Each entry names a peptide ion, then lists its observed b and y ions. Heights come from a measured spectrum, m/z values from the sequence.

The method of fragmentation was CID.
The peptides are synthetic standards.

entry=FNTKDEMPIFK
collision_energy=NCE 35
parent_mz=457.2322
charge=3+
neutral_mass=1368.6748
m/z intensité attribution
147.113 19 y1
204.136 1 y3++
246.134 9 b4++
252.663 450 y4++
262.119 142 b2
294.181 42 y2
303.648 26 b5++
318.183 24 y5++
363.166 14 b3
368.169 42 b6++
382.704 9 y6++
407.265 51 y3
433.689 203 b7++
440.218 40 y7++
482.216 22 b8++
491.261 5 b4
504.265 999 y8++
504.318 999 y4
538.758 9 b9++
554.789 862 y9++
606.288 16 b5
611.810 616 y10++
612.292 616 b10++
635.359 61 y5
735.331 132 b6
764.401 19 y6
866.371 119 b7
879.428 26 y7
963.424 1 b8
1007.523 2 y8
1076.508 5 b9

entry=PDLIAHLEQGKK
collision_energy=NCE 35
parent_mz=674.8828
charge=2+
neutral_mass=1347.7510
m/z intensité attribution
213.087 207 b2
275.208 25 y2
324.179 16 b6++
326.171 455 b3
332.229 62 y3
380.721 10 b7++
420.240 42 y7++
439.255 115 b4
445.243 4 b8++
455.759 92 y8++
460.288 151 y4
509.272 34 b9++
510.292 118 b5
512.301 47 y9++
537.783 12 b10++
568.843 963 y10++
589.330 202 y5
601.830 356 b11++
626.356 159 y11++
647.351 279 b6
702.414 309 y6
760.435 214 b7
839.473 729 y7
889.478 283 b8
910.510 999 y8
1017.536 174 b9
1023.595 219 y9
1074.558 115 b10
1136.679 54 y10
1202.653 172 b11
1251.706 14 y11

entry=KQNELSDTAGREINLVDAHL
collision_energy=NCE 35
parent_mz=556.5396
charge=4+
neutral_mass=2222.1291
m/z intensité attribution
186.106 2 b3++
228.116 12 y4++
250.627 12 b4++
257.161 5 b2
269.161 35 y2
277.650 56 y5++
307.169 28 b5++
334.192 40 y6++
340.198 172 y3
350.685 45 b6++
371.204 9 b3
391.214 56 y7++
408.198 45 b7++
436.574 44 y12+++
443.885 10 b12+++
447.756 9 y8++
455.225 452 y4
458.722 268 b8++
470.256 114 y13+++
481.579 41 b13+++
494.241 308 b9++
500.246 128 b4
519.594 204 b14+++
522.751 28 b10++
537.609 88 y15+++
554.293 1 y5
557.288 1 b15+++
575.304 86 y16+++
590.311 452 b16+++
590.328 452 y10++
600.802 10 b11++
613.330 93 b5
618.838 999 y11++
628.653 20 b17+++
652.332 27 b18+++
654.357 210 y12++
656.332 54 y18+++
665.323 126 b12++
667.377 119 y6
698.019 61 b19+++
699.019 183 y19+++
700.362 74 b6
704.881 120 y13++
721.865 174 b13++
762.394 62 y14++
778.887 664 b14++
781.420 77 y7
805.910 91 y15++
815.389 49 b7
835.429 319 b15++
862.452 2 y16++
894.504 2 y8
916.437 15 b8
942.477 3 b17++
987.474 1 b9
1023.547 1 y9
1236.670 1 y11

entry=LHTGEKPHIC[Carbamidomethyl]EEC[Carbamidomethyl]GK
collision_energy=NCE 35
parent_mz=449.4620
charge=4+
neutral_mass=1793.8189
m/z intensité attribution
147.113 28 y1
182.586 6 y3++
204.134 30 y2
205.113 19 b4++
222.790 33 b6+++
247.107 9 y4++
251.150 222 b2
255.141 5 b7+++
300.828 29 b8+++
311.629 8 y5++
333.682 21 b6++
338.522 38 b9+++
344.813 24 y8+++
352.198 50 b3
364.165 137 y3
377.164 26 y9+++
391.644 187 y6++
391.866 187 b10+++
409.219 26 b4
434.880 245 b11+++
448.186 1 y7++
462.876 24 y11+++
477.894 79 b12+++
481.883 51 y12+++
493.208 165 y4
507.280 83 b9++
515.566 361 y13+++
531.238 100 b13+++
538.262 102 b5
550.245 86 b14+++
561.252 999 y14+++
565.242 559 y9++
587.295 120 b10++
622.250 227 y5
629.289 61 y10++
651.817 87 b11++
666.357 15 b6
693.811 11 y11++
716.338 45 b12++
722.321 48 y12++
763.410 29 b7
772.845 42 y13++
782.281 146 y6
796.353 1 b13++
824.864 2 b14++
841.375 1 y14++
895.365 18 y7
900.469 2 b8
1013.553 5 b9
1129.476 2 y9

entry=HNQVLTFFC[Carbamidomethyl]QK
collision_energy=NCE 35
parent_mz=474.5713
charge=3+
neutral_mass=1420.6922
m/z intensité attribution
138.089 6 y2++
147.113 66 y1
190.587 12 b3++
218.105 20 y3++
240.122 94 b4++
252.109 44 b2
275.171 54 y2
291.639 140 y4++
296.664 342 b5++
347.188 979 b6++
365.173 455 y5++
380.168 145 b3
415.697 631 y6++
420.722 377 b7++
435.202 287 y3
479.236 350 b4
494.256 242 b8++
574.271 101 b9++
582.270 999 y4
585.802 50 y9++
592.320 499 b5
638.301 178 b10++
642.824 22 y10++
693.368 259 b6
729.339 588 y5
830.387 574 y6
840.436 79 b7
943.471 31 y7

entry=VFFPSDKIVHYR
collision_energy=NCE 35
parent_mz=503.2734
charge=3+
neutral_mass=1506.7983
m/z intensité attribution
175.119 4 y1
238.124 3 y3++
247.144 98 b2
287.658 3 y4++
338.182 8 y2
344.200 11 y5++
394.213 32 b3
408.248 18 y6++
411.213 8 b7++
465.761 6 y7++
467.755 10 b8++
475.241 53 y3
509.277 12 y8++
517.289 7 b9++
557.804 314 y9++
574.310 17 y4
578.297 2 b5
585.819 5 b10++
631.338 999 y10++
667.351 5 b11++
687.394 9 y5
693.324 5 b6
704.872 177 y11++
815.489 6 y6
821.419 8 b7
930.516 1 y7
934.503 7 b8